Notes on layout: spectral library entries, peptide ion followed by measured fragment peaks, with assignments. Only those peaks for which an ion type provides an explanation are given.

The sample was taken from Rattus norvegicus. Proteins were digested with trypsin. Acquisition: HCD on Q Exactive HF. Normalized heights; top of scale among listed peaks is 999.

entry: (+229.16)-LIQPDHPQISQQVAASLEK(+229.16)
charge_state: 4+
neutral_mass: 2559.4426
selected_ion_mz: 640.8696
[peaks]
101.072;588 [Imm-Q] 102.056;630 [Imm-E] 230.171;397 [whole tag] 376.276;756 [y1] 505.319;999 [y2]
579.831;226 [b8^2] 618.405;275 [y3] 636.371;374 [b9^2] 670.882;210 [b10-18^2] 679.889;238 [b10^2]
705.438;417 [y4] 743.919;371 [b11^2] 807.945;870 [b12^2] 847.511;236 [y6] 857.476;211 [b13^2]
933.538;191 [b6]
Assignment confidence: 99%

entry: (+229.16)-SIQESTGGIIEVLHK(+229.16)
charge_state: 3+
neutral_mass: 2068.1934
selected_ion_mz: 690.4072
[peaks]
102.055;47 [Imm-E] 110.072;254 [Imm-H] 230.171;255 [whole tag] 243.134;148 [IE internal] 257.171;303 [y2^2]
313.714;124 [y3^2] 363.245;89 [y4^2] 376.276;674 [y1] 427.771;86 [y5^2] 430.287;76 [b2]
484.313;101 [y6^2] 513.335;999 [y2] 558.348;96 [b3] 626.420;476 [y3] 687.391;140 [b4]
725.489;258 [y4] 774.426;95 [b5] 854.534;267 [y5] 875.468;80 [b6] 932.483;95 [b7]
967.619;151 [y6] 989.513;666 [b8] 1074.599;70 [a9] 1102.594;472 [b9] 1215.677;75 [b10]
1344.723;125 [b11] 1556.872;49 [b13]
Assignment confidence: 99%

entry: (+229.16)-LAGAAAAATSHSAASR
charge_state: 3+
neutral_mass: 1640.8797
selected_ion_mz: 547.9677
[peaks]
110.072;999 [Imm-H] 175.119;344 [y1] 230.171;164 [whole tag] 314.663;89 [y6^2] 404.225;82 [y4]
444.219;82 [y9^2] 491.259;356 [y5] 542.353;167 [b4] 613.389;356 [b5] 628.315;154 [y6]
684.427;328 [b6] 715.349;185 [y7] 755.464;187 [b7] 887.435;133 [y9] 958.471;87 [y10]
Assignment confidence: 99%